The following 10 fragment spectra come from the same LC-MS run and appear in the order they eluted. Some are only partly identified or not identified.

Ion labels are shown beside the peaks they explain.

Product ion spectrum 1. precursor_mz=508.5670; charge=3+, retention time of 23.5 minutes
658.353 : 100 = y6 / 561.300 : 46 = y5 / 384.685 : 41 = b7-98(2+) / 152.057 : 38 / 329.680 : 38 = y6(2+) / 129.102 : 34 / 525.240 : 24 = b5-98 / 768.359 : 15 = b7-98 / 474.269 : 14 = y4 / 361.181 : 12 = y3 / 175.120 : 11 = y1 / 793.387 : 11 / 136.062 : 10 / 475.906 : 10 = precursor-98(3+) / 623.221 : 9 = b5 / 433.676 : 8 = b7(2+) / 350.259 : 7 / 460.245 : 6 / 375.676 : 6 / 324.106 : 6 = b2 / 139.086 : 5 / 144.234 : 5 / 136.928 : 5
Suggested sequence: RS(+79.97)PSDKDPSLGER (probable) or RSPS(+79.97)DKDPSLGER (unlikely)
Too few site-determining ions to place the modification firmly.

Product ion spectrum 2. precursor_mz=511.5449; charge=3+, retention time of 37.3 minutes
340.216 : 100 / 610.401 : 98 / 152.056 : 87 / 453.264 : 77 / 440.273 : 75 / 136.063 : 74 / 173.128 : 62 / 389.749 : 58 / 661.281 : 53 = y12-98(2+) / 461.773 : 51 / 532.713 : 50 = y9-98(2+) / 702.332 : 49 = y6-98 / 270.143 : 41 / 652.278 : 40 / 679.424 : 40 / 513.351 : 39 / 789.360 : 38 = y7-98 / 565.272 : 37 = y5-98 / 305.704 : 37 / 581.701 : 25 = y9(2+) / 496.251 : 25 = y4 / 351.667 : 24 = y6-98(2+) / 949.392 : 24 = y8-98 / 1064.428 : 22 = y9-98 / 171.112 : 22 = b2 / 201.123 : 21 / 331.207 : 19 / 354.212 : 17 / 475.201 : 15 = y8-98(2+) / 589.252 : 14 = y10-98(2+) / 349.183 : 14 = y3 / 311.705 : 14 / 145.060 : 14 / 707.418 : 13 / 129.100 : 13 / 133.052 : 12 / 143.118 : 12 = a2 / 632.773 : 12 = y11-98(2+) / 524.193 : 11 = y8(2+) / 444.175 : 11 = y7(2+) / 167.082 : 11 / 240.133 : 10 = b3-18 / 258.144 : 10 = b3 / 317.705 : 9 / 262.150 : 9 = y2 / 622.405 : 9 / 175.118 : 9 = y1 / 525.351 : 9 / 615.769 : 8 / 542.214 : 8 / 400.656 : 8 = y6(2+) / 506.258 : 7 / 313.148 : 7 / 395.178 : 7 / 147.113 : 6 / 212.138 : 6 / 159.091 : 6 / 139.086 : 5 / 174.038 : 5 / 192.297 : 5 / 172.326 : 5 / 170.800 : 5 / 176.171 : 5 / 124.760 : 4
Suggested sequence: LGSLDC(+57.02)SHS(+79.97)FSSR (confident)

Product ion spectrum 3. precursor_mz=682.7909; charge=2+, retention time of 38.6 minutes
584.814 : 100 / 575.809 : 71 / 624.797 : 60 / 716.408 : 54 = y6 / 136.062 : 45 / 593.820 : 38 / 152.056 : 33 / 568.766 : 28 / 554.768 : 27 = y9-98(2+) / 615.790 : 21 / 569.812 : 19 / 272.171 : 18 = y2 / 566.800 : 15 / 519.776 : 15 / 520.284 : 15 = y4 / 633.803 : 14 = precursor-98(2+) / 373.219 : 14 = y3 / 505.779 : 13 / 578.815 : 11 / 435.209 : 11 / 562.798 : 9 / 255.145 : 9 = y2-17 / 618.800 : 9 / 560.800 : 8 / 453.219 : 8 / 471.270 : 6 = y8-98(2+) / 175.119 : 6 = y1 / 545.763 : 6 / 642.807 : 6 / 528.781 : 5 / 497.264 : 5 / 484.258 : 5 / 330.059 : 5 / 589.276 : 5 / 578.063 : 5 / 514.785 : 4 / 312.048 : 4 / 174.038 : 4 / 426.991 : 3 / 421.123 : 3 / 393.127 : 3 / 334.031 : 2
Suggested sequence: ASS(+79.97)RS(+79.97)PVFTPR (possible) or AS(+79.97)SRS(+79.97)PVFTPR (unlikely)
Too few site-determining ions to place the modification firmly.

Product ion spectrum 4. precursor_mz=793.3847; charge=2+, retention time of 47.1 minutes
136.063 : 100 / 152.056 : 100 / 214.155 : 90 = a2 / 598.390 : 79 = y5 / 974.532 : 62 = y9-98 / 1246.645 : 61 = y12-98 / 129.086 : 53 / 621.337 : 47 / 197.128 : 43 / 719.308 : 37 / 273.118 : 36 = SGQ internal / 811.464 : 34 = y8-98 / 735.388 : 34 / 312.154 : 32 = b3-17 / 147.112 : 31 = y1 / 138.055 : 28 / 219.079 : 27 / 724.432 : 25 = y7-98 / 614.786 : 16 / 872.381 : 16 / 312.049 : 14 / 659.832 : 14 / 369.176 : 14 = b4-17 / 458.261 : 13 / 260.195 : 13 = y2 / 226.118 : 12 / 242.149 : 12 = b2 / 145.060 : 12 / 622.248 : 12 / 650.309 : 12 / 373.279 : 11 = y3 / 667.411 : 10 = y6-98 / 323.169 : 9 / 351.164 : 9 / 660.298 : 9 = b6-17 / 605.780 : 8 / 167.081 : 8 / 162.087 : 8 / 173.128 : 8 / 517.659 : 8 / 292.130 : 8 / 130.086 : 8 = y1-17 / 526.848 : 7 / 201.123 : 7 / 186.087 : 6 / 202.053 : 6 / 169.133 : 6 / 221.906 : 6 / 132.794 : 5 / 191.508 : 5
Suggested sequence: QISGQYSGS(+79.97)PQLLK (probable)

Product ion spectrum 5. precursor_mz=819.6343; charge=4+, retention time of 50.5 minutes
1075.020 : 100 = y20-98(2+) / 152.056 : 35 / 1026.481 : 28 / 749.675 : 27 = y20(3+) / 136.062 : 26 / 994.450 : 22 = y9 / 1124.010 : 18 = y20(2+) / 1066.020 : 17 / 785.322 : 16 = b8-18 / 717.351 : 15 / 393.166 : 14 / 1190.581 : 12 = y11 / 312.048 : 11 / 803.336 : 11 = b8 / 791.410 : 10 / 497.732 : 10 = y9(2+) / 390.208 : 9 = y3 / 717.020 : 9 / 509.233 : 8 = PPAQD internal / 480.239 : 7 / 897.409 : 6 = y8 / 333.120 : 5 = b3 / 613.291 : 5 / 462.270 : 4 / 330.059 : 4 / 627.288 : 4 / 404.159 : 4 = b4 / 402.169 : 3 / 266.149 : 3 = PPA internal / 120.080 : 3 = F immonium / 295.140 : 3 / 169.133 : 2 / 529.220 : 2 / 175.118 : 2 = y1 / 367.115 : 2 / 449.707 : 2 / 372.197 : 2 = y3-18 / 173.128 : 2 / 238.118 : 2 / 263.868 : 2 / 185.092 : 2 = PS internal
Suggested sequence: M(+15.99)GQAPSQSLLPPAQDQPRS(+79.97)PVPSAFSDQSR (probable)

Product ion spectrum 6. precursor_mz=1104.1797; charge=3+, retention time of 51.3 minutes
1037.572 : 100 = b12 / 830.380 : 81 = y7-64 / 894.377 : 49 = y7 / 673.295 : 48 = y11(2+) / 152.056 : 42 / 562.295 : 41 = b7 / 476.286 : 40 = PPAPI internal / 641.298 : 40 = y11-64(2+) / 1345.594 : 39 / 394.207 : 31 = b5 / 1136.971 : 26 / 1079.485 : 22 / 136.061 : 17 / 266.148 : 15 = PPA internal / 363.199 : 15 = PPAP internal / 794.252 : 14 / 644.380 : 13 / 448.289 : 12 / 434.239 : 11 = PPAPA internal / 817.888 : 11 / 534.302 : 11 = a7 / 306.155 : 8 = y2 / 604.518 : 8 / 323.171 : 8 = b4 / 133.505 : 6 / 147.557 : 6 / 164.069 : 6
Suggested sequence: AGPPAPAPPAPIPPPAPSQSS(+79.97)PPEQPQSM(+15.99)EMR (unlikely) or AGPPAPAPPAPIPPPAPS(+79.97)QSSPPEQPQSM(+15.99)EMR (unlikely) or AGPPAPAPPAPIPPPAPSQS(+79.97)SPPEQPQSM(+15.99)EMR (unlikely)
Too few site-determining ions to place the modification firmly.

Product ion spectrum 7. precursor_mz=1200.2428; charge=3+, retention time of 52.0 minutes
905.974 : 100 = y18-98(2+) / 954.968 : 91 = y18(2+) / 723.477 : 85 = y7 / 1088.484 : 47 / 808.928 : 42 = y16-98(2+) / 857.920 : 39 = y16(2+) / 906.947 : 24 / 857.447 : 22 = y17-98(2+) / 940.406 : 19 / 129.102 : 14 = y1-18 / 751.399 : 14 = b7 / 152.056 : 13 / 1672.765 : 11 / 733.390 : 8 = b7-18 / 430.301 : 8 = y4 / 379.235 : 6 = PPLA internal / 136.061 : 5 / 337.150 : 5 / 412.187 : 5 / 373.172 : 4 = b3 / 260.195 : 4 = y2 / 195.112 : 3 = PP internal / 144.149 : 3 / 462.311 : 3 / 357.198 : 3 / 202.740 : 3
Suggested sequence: EDKPPLAPSGGTEGPEQPPPPC(+57.02)PSQTGS(+79.97)PPVGLIK (possible) or EDKPPLAPSGGTEGPEQPPPPC(+57.02)PSQT(+79.97)GSPPVGLIK (unlikely)
Too few site-determining ions to place the modification firmly.

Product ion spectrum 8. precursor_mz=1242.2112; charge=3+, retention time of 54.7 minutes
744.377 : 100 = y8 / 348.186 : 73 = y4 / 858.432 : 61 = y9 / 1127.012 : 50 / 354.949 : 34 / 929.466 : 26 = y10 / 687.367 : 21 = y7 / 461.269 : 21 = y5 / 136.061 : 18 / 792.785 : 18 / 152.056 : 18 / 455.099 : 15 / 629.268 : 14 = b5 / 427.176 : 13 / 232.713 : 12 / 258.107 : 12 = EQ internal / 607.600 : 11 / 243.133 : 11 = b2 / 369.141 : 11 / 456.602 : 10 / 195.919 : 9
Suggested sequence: IEEQELSENTSLPAEEANGSLS(+79.97)EEEANGPELGSGK (unlikely) or IEEQELSENTS(+79.97)LPAEEANGSLSEEEANGPELGSGK (unlikely) or IEEQELSENTSLPAEEANGS(+79.97)LSEEEANGPELGSGK (unlikely) or IEEQELS(+79.97)ENTSLPAEEANGSLSEEEANGPELGSGK (unlikely)
Too few site-determining ions to place the modification firmly.

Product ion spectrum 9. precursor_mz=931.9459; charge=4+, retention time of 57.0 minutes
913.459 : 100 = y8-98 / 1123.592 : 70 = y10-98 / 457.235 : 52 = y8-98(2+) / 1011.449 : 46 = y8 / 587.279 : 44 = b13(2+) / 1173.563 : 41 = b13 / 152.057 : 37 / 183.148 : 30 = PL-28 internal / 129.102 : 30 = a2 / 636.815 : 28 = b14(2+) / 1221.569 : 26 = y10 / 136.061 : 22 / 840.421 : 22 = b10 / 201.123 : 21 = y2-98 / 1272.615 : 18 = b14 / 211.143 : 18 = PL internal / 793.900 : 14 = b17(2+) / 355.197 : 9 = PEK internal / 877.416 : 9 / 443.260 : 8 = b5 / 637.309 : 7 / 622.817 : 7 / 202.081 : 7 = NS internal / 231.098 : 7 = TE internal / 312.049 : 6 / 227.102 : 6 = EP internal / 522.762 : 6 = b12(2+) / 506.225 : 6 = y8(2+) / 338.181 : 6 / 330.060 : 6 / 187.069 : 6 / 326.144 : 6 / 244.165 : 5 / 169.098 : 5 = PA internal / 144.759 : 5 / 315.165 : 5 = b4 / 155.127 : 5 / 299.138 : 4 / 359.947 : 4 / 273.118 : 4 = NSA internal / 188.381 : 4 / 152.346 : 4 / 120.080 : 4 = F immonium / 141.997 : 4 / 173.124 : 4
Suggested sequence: VGGTKPAGGDFGEVLNSAANASATTTEPLPEKTQES(+79.97)L (likely) or VGGTKPAGGDFGEVLNSAANASATTTEPLPEKT(+79.97)QESL (unlikely)
Too few site-determining ions to place the modification firmly.

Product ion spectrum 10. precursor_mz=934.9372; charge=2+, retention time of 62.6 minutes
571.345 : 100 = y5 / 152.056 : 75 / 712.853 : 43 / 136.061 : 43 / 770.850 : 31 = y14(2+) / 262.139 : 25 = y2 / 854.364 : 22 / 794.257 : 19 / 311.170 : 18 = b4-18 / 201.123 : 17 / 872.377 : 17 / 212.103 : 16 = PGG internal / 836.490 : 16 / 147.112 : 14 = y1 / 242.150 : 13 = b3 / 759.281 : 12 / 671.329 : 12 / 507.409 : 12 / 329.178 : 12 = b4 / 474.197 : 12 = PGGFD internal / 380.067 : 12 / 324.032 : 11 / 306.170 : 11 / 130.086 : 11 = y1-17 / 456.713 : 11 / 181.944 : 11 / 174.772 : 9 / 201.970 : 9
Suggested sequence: GALSPGGFDDS(+79.97)TLPLVDK (possible) or GALSPGGFDDST(+79.97)LPLVDK (unlikely)
Too few site-determining ions to place the modification firmly.

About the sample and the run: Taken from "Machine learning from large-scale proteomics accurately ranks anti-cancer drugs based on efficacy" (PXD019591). The sample is from Homo sapiens. Urea lysis, trypsin digestion, Oasis HLB desalting, TiO2 phosphopeptide enrichment; LC-MS/MS on Dionex UltiMate 3000 with Q Exactive Plus, 60 min gradient, data-dependent HCD acquisition. Recorded for this sample: material: cancer cell line. Protease used: trypsin. These spectra were measured on Q Exactive Plus.